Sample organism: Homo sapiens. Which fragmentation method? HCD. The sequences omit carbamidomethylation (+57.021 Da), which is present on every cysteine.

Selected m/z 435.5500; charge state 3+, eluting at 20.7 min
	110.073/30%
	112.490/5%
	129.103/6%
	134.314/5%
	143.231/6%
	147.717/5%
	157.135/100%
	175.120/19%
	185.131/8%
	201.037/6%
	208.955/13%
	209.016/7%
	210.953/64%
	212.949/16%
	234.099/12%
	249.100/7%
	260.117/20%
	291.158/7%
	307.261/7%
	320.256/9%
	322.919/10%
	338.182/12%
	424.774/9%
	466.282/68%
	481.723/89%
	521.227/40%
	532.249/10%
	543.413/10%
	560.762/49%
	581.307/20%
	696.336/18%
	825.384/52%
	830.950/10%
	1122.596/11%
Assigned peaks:
y1 +R	175.120
y2 +Y	338.182
y3 +K	466.282
y4 +D	581.307
y4^2+	291.158
y5 +D	696.336
y6 +E	825.384
y7^2+ +H	481.723
y8^2+ +T	532.249
y9^2+ +G	560.762
b2 +AI	185.131
a2	157.135
Imm-H	110.073
Putative peptide: AIGTHEDDKYR (almost certain, 99%)
Modified residues: none; Precursor mass error: +9.6 ppm; Intensity explained: 64%; Backbone bonds with an ion: 9 of 10; From protein: Inosine-5'-monophosphate dehydrogenase 2 (IMPDH2, P12268); Neutral mass: 1303.628 Da